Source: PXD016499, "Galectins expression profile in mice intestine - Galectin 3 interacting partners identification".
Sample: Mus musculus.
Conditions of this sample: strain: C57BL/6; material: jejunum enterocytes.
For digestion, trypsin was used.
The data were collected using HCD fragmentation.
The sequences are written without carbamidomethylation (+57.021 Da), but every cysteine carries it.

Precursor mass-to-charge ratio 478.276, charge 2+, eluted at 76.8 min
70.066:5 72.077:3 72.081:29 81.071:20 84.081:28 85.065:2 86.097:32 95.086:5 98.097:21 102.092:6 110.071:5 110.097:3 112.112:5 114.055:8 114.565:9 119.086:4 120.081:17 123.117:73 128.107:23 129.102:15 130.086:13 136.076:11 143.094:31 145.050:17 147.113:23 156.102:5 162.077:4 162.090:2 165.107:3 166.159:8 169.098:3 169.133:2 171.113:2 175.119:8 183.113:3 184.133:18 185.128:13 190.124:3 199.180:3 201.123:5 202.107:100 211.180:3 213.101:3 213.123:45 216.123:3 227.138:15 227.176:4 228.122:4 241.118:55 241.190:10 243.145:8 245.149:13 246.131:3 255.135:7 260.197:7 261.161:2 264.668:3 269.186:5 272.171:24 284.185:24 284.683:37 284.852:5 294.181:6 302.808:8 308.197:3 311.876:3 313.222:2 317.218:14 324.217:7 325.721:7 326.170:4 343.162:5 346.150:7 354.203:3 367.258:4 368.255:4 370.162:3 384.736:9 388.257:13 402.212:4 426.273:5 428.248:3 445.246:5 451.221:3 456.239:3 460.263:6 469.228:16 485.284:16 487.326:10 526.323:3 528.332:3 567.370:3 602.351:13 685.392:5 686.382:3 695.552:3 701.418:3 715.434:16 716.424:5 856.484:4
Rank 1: [Delta:H(2)C(2)]-VDLDVAGLK (confidence 80%)
Precursor neutral mass: 954.537 Da
Annotated peaks:
72.081  imm. V
84.081  imm. K-NH3
86.097  imm. L/I
98.097  a_1
129.102  y_1-H2O
130.086  y_1-NH3
147.113  y_1
213.123  a_2
241.118  b_2
260.197  y_2
317.218  y_3
343.162  int(DVAG)
354.203  b_3
388.257  y_4
451.221  b_4-H2O
469.228  b_4
487.326  y_5
602.351  y_6
715.434  y_7